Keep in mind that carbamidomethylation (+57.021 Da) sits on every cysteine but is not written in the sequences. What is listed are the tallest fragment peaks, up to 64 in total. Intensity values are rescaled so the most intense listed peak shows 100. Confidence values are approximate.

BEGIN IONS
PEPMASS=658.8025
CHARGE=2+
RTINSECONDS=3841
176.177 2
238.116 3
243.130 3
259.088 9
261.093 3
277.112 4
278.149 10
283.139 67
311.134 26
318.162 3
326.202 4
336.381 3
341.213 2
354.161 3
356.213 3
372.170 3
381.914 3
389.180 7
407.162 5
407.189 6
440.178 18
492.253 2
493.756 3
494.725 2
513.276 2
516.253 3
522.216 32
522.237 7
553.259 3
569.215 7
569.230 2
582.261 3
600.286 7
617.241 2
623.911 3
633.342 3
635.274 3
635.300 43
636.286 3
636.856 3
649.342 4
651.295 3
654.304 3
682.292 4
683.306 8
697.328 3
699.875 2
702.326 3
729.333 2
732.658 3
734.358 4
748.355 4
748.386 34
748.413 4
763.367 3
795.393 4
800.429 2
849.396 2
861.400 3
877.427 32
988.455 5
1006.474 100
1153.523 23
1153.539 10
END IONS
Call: YFEELIDEMK - high, 99%
Backbone bonds with an ion: 8 of 9
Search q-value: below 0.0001
Observed mass: 1315.590 Da
Order not shown by the fragments: M9-K10
Fragment ions:
internal EL: 243.13
internal EE: 259.09
y2: 278.15
a2: 283.14
b2: 311.13
y5 2+: 318.16
internal ELI: 356.21
y3-H2O: 389.18
y3: 407.19
b3: 440.18
y8-H2O 2+: 494.73
y4: 522.22
b4: 569.23
y5: 635.30
b5: 682.29
y6: 748.39
b6: 795.39
y7: 877.43
y8-H2O: 988.46
y8: 1006.47
y9: 1153.54

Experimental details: Cleaved with trypsin.